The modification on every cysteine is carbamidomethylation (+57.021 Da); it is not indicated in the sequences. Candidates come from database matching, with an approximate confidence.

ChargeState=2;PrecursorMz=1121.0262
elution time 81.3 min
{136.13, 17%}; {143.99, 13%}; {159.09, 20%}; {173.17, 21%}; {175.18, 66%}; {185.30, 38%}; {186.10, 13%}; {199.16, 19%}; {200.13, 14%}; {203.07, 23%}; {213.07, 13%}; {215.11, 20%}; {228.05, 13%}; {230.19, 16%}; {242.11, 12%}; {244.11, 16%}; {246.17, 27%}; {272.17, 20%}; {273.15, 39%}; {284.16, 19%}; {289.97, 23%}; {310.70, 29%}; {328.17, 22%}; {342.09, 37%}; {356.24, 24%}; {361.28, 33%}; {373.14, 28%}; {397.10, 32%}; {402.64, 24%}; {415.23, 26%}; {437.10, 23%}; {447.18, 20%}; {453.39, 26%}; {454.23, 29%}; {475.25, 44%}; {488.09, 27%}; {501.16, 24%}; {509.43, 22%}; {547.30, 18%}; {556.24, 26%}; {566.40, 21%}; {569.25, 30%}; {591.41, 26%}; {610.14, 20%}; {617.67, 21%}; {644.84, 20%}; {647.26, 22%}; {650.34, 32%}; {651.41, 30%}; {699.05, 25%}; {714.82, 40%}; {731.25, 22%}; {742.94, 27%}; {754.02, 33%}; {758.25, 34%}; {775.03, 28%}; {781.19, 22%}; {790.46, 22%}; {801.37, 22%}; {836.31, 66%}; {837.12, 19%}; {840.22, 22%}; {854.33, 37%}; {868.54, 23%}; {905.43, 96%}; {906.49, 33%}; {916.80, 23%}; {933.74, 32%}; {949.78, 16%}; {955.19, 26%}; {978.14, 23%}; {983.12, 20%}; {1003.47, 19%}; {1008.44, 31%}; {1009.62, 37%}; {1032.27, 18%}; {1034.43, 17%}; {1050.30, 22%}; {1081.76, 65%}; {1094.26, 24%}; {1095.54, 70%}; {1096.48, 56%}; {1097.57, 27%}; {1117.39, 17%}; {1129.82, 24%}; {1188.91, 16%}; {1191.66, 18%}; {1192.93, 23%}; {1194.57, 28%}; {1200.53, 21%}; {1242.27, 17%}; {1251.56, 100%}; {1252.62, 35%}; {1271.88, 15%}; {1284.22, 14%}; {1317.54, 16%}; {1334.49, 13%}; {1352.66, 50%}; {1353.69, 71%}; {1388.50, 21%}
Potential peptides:
1. GNTCELTLTGVSGDADTFGVAR, probability 99%
Elemental formula: C92H149N27O36S
Mass error: -0.0 ppm
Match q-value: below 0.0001
Protein: Aminotransferase class-III (MSMEG_5211, A0R2R8)
Protein positions: 480-501
Organism: Mycolicibacterium smegmatis
Residues whose order the peaks leave open: G1-T3, E5-L8, G13-D14, A15-D16, T17-V20
What each peak is:
ion	m/z
a2	143.99
y1	175.18
y2	246.17
b3	273.15
y3-NH3	328.17
b4-H2O	415.23
a6	647.26
y6	650.34
b7-H2O	758.25
y8	836.31
y8 iso1	837.12
y18 2+	905.43
y10	1008.44
y11	1095.54
y11 iso1	1096.48
y12	1194.57
y13	1251.56
y13 iso1	1252.62
y14	1352.66

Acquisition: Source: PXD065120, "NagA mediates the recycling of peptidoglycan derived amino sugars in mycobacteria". Organism: Mycolicibacterium smegmatis. Cells grown in 7H9 to OD600 0.8, lysed by lysozyme, bead-beating and sonication; proteins run briefly on SDS-PAGE, in-gel trypsin digestion; nanoLC on Orbitrap Fusion, HCD, label-free. Sample conditions: material: whole cells; medium: Middlebrook 7H9; time: mid-exponential phase (OD600 0.8); genotype: nagA deletion mutant. Protein digestion was performed with trypsin. The instrument used was Orbitrap Fusion. Fragment m/z values are accurate only to about 0.5.